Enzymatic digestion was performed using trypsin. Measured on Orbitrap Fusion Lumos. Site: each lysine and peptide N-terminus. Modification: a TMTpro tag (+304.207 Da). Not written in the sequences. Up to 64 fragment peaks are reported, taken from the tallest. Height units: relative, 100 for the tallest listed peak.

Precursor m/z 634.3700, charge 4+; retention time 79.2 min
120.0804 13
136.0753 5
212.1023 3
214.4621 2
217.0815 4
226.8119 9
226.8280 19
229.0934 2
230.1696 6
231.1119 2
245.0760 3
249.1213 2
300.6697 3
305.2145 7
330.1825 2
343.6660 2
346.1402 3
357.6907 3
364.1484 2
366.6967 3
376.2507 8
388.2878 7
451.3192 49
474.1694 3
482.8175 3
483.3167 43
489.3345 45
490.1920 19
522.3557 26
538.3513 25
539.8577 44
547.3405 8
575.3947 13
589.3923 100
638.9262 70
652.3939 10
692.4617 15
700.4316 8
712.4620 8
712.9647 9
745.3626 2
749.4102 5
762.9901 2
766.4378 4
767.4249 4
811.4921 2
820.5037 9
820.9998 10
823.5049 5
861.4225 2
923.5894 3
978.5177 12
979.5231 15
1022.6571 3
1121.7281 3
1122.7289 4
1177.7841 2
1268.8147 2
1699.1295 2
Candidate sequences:
1. IKDLVVFTDENNSK (prob. 99%)
PTMs: only the fixed ones
Backbone bonds with an ion: 11 of 13
Neutral mass: 2533.451 Da
Order not shown by the fragments: I1-D3
Peak assignments: 451.3192 (y1+), 538.3513 (y2+), 652.3939 (y3+), 766.4378 (y4+), 483.3167 (b3++), 539.8577 (b4++), 1177.7841 (b5+), 589.3923 (b5++), 638.9262 (b6++), 712.4620 (b7++), 762.9901 (b8++), 820.5037 (b9++), 749.4102 (y4-NH3+), 811.4921 (b9-H2O++), 217.0815 (int. TD), 229.0934 (int. NN), 231.1119 (int. FT-H2O), 245.0760 (int. DE), 249.1213 (int. FT), 346.1402 (int. FTD-H2O), 364.1484 (int. FTD), 120.0804 (imm F), 305.2145 (cleaved tag), 712.9647 (b7++ isotope), 820.9998 (b9++ isotope)